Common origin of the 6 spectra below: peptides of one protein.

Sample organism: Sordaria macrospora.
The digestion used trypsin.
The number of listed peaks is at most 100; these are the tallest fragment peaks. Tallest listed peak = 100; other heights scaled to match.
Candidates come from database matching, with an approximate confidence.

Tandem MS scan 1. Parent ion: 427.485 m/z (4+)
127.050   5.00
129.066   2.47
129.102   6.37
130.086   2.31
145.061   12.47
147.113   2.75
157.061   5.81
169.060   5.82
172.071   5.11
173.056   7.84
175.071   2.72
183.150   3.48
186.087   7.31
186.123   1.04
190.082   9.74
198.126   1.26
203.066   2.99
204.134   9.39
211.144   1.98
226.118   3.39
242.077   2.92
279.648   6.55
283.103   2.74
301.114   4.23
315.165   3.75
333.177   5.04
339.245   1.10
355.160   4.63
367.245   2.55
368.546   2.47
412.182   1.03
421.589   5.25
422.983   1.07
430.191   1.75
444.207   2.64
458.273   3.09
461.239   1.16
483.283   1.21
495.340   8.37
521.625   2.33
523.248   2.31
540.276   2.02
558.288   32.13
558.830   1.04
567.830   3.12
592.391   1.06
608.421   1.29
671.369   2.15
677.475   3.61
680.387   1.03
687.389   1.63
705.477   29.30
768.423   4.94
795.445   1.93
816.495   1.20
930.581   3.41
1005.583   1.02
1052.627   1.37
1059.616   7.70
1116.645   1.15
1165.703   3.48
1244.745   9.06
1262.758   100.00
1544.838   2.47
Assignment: GSDGQPIRKPLPQEGK
Assignment confidence: high, 99%
Fragment assignments: 1262.758 [y11]; 558.288 [y5]; 705.477 [int PIRKPL]; 145.061 [b2]; 204.134 [y2]; 1244.745 [y11-H2O]; 495.340 [int PIRK]; 173.056 [int DG]; 186.087 [int GQ]; 279.648 [y5 2+]; 129.102 [y1-H2O]; 421.589 [y11 3+]; 333.177 [y3]; 127.050 [b2-H2O]; 768.423 [y7]; 355.160 [int PQE]; 301.114 [int DGQ]; 315.165 [y3-H2O]; 183.150 [int PI-CO]; 1165.703 [y10]; 226.118 [int QP]; 203.066 [int SD]; 242.077 [b3-H2O]; 147.113 [y1]; 175.071 [int SD-CO]; 444.207 [y4-NH3]; 367.245 [int PIR]; 521.625 [y14 3+]; 130.086 [y1-NH3]; 671.369 [y6]; 540.276 [y5-H2O]; 211.144 [int PI]; 1052.627 [y9]; 483.283 [y13 3+]; 461.239 [y4]; 422.983 [precursor-H2O 4+]; 592.391 [int PIRKP]; 186.123 [y2-H2O]; 412.182 [int PQEG]

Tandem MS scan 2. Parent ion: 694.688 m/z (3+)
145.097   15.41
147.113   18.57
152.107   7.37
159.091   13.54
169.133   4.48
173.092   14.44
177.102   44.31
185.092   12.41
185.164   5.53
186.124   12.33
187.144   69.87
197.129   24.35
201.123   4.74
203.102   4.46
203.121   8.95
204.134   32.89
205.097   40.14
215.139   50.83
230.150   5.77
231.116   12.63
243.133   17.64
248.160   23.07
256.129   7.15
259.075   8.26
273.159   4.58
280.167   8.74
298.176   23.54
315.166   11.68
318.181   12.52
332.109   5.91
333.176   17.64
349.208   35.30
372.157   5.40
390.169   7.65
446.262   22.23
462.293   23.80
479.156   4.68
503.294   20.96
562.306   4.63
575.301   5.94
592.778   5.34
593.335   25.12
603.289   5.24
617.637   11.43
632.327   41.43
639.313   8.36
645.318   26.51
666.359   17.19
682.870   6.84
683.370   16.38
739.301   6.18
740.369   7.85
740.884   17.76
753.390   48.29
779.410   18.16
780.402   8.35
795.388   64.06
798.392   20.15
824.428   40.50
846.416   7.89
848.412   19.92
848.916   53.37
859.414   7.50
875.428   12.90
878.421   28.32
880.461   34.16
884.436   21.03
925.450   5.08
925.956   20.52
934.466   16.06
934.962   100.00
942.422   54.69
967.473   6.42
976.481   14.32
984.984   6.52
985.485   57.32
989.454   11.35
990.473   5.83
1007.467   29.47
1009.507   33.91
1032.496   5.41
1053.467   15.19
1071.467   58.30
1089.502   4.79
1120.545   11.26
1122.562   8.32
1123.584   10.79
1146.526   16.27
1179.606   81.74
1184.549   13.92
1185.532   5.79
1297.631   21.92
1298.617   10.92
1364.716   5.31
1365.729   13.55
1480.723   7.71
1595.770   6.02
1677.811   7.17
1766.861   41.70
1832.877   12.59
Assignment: ITTATDDGKGLETWMLTTK
Assignment confidence: high, 99%
Fragment assignments: 1179.606 [y10]; 187.144 [a2]; 215.139 [b2]; 1766.861 [y16]; 349.208 [y3]; 880.461 [y7]; 1009.507 [y8]; 593.335 [y5]; 197.129 [b2-H2O]; 462.293 [y4]; 298.176 [b3-H2O]; 248.160 [y2]; 925.956 [y17-NH3 2+]; 848.412 [y15 2+]; 147.113 [y1]; 779.410 [y6]; 934.466 [y17 2+]; 976.481 [y18-NH3 2+]; 159.091 [imm(W)]; 875.428 [y16-NH3 2+]; 740.369 [y13 2+]; 1677.811 [y15-H2O]; 682.870 [y12 2+]; 984.984 [y18 2+]; 332.109 [int TDD]; 230.150 [y2-H2O]; 1364.716 [y12]; 603.289 [b6]; 925.450 [y17-H2O 2+]
Likely interfering peptide: GFLEM[+15.9949]YGELEGK (2+), giving 204.134 [y2]; 205.097 [b2]; 318.181 [b3]; 333.176 [y3]; 446.262 [y4]; 575.301 [y5]; 632.327 [y6]; 795.388 [y7]; 942.422 [y8]; 1071.467 [y9]; 1184.549 [y10]

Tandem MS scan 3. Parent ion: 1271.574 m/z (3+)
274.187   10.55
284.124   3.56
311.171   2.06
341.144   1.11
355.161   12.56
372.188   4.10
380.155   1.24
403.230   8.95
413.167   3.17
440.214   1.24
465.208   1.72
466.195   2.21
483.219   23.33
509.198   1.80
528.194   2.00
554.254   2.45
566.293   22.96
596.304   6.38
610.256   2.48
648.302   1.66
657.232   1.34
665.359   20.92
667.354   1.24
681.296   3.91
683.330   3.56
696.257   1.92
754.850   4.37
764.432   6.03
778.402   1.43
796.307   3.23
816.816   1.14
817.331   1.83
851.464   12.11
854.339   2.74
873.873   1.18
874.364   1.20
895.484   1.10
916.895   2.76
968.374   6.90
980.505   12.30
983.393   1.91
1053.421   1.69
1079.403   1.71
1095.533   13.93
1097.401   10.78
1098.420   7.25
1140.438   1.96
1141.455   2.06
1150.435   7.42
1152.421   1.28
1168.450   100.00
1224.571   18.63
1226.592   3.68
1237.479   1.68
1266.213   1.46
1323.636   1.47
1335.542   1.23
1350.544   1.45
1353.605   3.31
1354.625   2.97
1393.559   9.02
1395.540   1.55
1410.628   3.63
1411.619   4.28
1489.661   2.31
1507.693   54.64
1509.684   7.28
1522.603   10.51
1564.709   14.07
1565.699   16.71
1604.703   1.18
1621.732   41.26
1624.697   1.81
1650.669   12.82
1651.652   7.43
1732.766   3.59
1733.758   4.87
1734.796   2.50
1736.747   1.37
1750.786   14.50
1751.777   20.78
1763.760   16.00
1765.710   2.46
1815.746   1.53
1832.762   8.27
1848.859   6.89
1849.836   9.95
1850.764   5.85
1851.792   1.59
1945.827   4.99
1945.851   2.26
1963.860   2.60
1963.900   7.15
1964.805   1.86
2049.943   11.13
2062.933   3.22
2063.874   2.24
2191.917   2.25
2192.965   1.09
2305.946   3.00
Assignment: DAQGTHADGDEAPQEQISLVEGGPGEEDESVVYEVR
Assignment confidence: high, 99%
Fragment assignments: 1168.450 [b12]; 1507.693 [y13]; 1621.732 [y15]; 483.219 [int PQEQ]; 566.293 [y4]; 665.359 [y5]; 1751.777 [y16 M+1]; 1224.571 [y10]; 1763.760 [b17]; 1750.786 [y16]; 1564.709 [y14]; 1095.533 [y9]; 1650.669 [b16]; 355.161 [int PQE]; 980.505 [y8]; 851.464 [y7]; 2049.943 [y19]; 1097.401 [b11]; 274.187 [y2]; 1522.603 [b15]; 1849.836 [y17]; 1393.559 [b14]; 403.230 [y3]; 1832.762 [b18-H2O]; 1150.435 [b12-H2O]; 968.374 [b10]; 596.304 [int PQEQI]; 764.432 [y6]; 1850.764 [b18]; 1733.758 [y16-NH3]; 681.296 [b7]; 1410.628 [y12]; 1732.766 [y16-H2O]; 284.124 [int PGE]; 1353.605 [y11]; 2062.933 [b20]; 413.167 [int DEAP]; 916.895 [b18-H2O 2+]; 1963.860 [b19]; 610.256 [b6]; 1489.661 [y13-H2O]; 1945.851 [b19-H2O]; 528.194 [int PGEED]; 817.331 [b16-NH3 2+]; 1079.403 [b11-H2O]; 657.232 [int PGEEDE]; 873.873 [b17-NH3 2+]; 1604.703 [y15-NH3]; 816.816 [b16-H2O 2+]; 341.144 [int EGGP]

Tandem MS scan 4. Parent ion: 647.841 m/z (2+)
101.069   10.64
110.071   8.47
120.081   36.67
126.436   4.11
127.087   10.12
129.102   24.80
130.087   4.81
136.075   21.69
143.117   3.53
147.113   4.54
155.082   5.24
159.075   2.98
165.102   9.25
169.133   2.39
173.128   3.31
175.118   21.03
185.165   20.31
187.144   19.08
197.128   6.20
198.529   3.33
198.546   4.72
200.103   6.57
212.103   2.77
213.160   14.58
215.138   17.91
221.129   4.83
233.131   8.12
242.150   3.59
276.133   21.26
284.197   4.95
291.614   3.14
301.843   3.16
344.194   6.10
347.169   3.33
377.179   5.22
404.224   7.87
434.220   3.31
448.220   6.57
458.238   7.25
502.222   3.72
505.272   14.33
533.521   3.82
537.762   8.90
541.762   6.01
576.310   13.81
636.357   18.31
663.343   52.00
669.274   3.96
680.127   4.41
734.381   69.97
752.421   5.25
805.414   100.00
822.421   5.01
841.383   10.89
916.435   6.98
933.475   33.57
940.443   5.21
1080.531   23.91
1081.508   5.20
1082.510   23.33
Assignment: ITFQAASATGATR
Assignment confidence: high, 99%
Fragment assignments: 805.414 [y9]; 734.381 [y8]; 663.343 [y7]; 120.081 [imm(F)]; 933.475 [y10]; 276.133 [int FQ]; 175.118 [y1]; 187.144 [a2]; 215.138 [b2]; 505.272 [y5]; 576.310 [y6]; 101.069 [imm(Q)]; 404.224 [y4]; 458.238 [y10-H2O 2+]; 200.103 [int QA]; 448.220 [int TFQA]; 197.128 [b2-H2O]; 344.194 [b3-H2O]; 377.179 [int TFQ]; 347.169 [int FQA]; 159.075 [int AS]

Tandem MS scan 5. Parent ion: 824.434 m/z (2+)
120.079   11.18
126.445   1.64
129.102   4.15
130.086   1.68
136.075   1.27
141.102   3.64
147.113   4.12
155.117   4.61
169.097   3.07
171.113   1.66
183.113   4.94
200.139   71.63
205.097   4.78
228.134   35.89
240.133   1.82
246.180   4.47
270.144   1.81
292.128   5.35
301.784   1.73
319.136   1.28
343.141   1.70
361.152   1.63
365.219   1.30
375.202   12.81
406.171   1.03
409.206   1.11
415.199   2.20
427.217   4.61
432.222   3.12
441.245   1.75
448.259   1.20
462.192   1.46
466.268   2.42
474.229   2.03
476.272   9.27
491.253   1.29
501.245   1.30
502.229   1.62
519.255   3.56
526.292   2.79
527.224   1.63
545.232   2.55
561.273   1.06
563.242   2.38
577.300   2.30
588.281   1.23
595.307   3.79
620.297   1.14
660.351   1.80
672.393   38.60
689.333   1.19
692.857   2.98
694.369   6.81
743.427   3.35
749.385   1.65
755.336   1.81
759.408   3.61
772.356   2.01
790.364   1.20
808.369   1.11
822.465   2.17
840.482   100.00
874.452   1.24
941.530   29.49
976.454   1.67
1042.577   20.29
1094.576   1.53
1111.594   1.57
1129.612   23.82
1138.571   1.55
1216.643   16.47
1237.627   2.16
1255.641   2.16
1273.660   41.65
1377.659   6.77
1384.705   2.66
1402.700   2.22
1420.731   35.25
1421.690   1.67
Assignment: NIFGSSTTPAPVTEVK
Assignment confidence: high, 99%
Fragment assignments: 840.482 [y8]; 200.139 [a2]; 672.393 [y6]; 228.134 [b2]; 1420.731 [y14]; 941.530 [y9]; 1129.612 [y11]; 1042.577 [y10]; 1216.643 [y12]; 375.202 [b3]; 120.079 [imm(F)]; 476.272 [y4]; 292.128 [int FGS]; 205.097 [int FG]; 427.217 [int PVTE]; 246.180 [y2]; 129.102 [y1-H2O]; 147.113 [y1]; 595.307 [int PAPVTE]; 141.102 [int PA-CO]; 519.255 [b5]; 743.427 [y7]; 432.222 [b4]; 169.097 [int PA]; 466.268 [int PAPVT]; 1402.700 [b14]; 415.199 [b4-NH3]; 822.465 [y8-H2O]; 1255.641 [b13-H2O]; 270.144 [int TPA]; 130.086 [y1-NH3]; 502.229 [b5-NH3]; 1111.594 [y11-H2O]; 365.219 [int PAPV]; 501.245 [b5-H2O]; 588.281 [b6-H2O]; 790.364 [b8-H2O]; 689.333 [b7-H2O]

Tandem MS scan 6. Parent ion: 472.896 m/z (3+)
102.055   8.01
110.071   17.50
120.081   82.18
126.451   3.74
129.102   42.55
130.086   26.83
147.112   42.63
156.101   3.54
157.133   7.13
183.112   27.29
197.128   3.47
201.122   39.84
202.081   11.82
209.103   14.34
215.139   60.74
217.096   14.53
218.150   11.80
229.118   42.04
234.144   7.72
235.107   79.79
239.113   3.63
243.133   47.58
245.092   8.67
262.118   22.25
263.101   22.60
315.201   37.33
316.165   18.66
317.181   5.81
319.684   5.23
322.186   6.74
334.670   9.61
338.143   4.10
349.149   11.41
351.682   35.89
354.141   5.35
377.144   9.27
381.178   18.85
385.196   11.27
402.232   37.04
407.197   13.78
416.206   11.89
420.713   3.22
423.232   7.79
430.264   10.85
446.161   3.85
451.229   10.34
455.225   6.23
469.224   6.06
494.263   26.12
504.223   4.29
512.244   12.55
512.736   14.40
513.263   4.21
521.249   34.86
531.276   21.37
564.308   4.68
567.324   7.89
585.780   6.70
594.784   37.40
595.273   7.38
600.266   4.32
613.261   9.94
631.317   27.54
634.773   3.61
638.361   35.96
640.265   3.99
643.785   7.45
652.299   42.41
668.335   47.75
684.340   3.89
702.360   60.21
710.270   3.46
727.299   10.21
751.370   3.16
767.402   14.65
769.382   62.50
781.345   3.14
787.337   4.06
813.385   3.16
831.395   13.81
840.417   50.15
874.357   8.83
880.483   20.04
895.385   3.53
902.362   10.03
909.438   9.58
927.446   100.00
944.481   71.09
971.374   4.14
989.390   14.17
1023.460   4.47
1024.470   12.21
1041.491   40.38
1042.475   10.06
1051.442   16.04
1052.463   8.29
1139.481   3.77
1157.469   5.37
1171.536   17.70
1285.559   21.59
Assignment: IDFNSATHESPAK
Assignment confidence: high, 99%
Fragment assignments: 927.446 [y9]; 120.081 [imm(F)]; 235.107 [int DF-CO]; 769.382 [y7]; 840.417 [y8]; 668.335 [y6]; 147.112 [y1]; 129.102 [y1-H2O]; 652.299 [y12 2+]; 229.118 [b2]; 1041.491 [y10]; 201.122 [a2]; 594.784 [y11 2+]; 315.201 [y3]; 402.232 [y4]; 521.249 [y10 2+]; 130.086 [y1-NH3]; 263.101 [int DF]; 262.118 [int FN]; 531.276 [y5]; 1171.536 [y11-NH3]; 110.071 [imm(H)]; 512.736 [y10-NH3 2+]; 512.244 [y10-H2O 2+]; 1024.470 [y10-NH3]; 202.081 [int NS]; 218.150 [y2]; 349.149 [int FNS]; 385.196 [y7 2+]; 334.670 [y6 2+]; 909.438 [y9-H2O]; 377.144 [int DFN]; 102.055 [imm(E)]; 643.785 [y12-NH3 2+]; 585.780 [y11-H2O 2+]; 455.225 [y9-H2O 2+]; 354.141 [int HES]; 600.266 [b11 2+]; 513.263 [y5-H2O]; 239.113 [int TH]; 420.713 [y8 2+]; 751.370 [y7-H2O]

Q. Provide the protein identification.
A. RanBD1 domain-containing protein (SMACR_06564, A0A8S8ZUH4).

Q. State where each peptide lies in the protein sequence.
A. IDFNSATHESPAK (50-62), ITFQAASATGATR (105-117), GSDGQPIRKPLPQEGK (563-578), NIFGSSTTPAPVTEVK (889-904), DAQGTHADGDEAPQEQISLVEGGPGEEDESVVYEVR (1237-1272), ITTATDDGKGLETWMLTTK (1353-1371).

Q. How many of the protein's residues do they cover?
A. Coverage 8% (113/1391 residues).